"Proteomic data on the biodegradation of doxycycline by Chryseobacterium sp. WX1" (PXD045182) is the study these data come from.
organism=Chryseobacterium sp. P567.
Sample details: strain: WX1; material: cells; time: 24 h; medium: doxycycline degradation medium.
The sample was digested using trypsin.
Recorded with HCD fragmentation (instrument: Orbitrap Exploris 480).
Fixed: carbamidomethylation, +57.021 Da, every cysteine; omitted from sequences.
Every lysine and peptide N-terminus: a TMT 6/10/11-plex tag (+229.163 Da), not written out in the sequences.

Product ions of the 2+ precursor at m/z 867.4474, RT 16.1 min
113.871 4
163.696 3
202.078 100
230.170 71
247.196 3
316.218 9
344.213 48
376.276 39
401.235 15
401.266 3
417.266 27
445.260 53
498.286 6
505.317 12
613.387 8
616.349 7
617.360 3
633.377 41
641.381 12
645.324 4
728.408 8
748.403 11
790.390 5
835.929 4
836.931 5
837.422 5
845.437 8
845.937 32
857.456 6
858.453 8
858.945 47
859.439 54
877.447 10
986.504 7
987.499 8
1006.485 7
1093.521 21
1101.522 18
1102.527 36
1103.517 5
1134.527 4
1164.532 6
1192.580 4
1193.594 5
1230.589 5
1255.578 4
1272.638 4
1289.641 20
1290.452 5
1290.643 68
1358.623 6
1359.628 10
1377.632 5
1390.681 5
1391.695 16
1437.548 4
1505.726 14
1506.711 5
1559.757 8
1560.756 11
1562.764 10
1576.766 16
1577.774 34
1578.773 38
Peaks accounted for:
- y1, 376.28
- y2, 505.32
- y3, 633.38
- y4, 748.40
- y5, 877.45
- y6, 1006.49
- y7, 1093.52
- y8, 1192.58
- y9, 1289.64
- y9(2+), 645.32
- y10, 1390.68
- b1, 344.21
- b2, 445.26
- b4, 641.38
- b5, 728.41
- b6, 857.46
- b7, 986.50
- b8, 1101.52
- b10, 1358.62
- y3-NH3, 616.35
- y5-H2O, 859.44
- a1, 316.22
- a2, 417.27
- a4, 613.39
- parent-H2O(2+), 858.45
- parent-NH3(2+), 858.95
- cleaved tag, 230.17
- b7 iso1, 987.50
Hits: {"NTPVSEEDQEK": "99%"}
PTMs: only the fixed ones
Mass error: -4.8 ppm
Matched intensity: 53%
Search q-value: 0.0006
Measured neutral mass: 1732.880 Da